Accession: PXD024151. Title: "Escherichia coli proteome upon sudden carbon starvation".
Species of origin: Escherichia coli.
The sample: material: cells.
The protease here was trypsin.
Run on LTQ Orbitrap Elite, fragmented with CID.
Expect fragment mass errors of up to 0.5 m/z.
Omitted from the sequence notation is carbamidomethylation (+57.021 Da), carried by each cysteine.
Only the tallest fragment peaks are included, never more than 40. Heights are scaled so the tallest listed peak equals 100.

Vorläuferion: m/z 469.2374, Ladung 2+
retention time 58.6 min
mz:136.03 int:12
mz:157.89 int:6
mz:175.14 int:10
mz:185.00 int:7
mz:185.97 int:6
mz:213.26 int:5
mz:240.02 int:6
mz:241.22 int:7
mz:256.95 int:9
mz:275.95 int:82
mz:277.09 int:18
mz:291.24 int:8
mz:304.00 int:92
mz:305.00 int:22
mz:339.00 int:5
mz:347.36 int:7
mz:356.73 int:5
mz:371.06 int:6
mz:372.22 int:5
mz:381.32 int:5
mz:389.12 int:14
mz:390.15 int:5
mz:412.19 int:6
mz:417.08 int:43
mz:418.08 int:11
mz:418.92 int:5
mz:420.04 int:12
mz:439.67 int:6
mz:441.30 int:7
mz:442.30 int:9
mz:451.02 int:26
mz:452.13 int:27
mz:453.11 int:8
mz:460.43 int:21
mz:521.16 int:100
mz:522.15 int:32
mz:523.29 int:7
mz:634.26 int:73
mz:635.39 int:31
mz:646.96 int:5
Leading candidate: [Delta:H(2)C(2)]-NYITESGK (80%)
Ion assignments: 291.24 = y3 | 420.04 = y4 | 521.16 = y5 | 634.26 = y6 | 304.00 = b2 | 417.08 = b3 | 275.95 = a2 | 389.12 = a3 | 460.43 = prec-H2O(2+) | 136.03 = imm Y | 418.08 = b3 isotope | 522.15 = y5 isotope | 635.39 = y6 isotope